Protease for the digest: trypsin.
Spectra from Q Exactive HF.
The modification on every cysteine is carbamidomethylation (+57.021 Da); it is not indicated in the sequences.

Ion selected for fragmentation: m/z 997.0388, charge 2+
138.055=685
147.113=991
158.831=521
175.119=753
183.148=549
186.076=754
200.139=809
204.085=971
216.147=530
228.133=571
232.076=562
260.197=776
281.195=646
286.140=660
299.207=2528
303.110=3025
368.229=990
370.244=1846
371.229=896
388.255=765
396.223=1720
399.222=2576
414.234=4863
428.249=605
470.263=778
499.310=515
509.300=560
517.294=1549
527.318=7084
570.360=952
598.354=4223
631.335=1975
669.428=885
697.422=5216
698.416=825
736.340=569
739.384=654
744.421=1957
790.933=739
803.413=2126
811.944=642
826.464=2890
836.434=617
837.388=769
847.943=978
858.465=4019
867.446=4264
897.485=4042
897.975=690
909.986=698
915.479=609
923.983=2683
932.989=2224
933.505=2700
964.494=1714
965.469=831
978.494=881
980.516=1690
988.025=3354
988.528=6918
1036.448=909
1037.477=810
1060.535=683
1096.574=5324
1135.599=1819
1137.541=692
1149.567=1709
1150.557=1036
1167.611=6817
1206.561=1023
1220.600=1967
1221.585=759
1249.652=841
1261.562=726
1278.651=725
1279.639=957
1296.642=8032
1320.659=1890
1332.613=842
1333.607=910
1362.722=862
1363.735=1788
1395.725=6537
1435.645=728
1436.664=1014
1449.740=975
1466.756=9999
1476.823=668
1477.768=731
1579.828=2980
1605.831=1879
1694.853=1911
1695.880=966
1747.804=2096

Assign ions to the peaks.
y1 = 147.113 | y2 = 260.197 | y3 = 388.255 | y4 = 517.294 | y5 = 631.335 | y6 = 744.421 | y7 = 858.465 | y9 = 1096.574 | y10 = 1167.611 | y11 = 1296.642 | y12 = 1395.725 | y13 = 1466.756 | y14 = 1579.828 | y15 = 1694.853 | y15(2+) = 847.943 | y17(2+) = 932.989 | b2 = 200.139 | b3 = 299.207 | b4 = 414.234 | b5 = 527.318 | b6 = 598.354 | b7 = 697.422 | b8 = 826.464 | b11 = 1135.599 | b12 = 1249.652 | b13 = 1362.722 | b15 = 1605.831 | b15(2+) = 803.413 | b16(2+) = 867.446 | b17(2+) = 923.983 | y3-H2O = 370.244 | y3-NH3 = 371.229 | y8-NH3 = 978.494 | y11-H2O = 1278.651 | y11-NH3 = 1279.639 | y13-NH3 = 1449.740 | b3-H2O = 281.195 | b4-H2O = 396.223 | b5-H2O = 509.300 | b17-NH3(2+) = 915.479 | a6 = 570.360 | a7 = 669.428 | prec-H2O(2+) = 988.025 | prec-NH3(2+) = 988.528 | internal NL = 228.133 | internal AVD = 286.140 | internal AVDI = 399.222

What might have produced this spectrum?
KAVDIAVEATHNLNEQLK
Reliability: confident
Lower-ranked matches: none found

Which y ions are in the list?
y1, y2, y3, y4, y5, y6, y7, y9, y10, y11, y12, y13, y14, y15 and y17.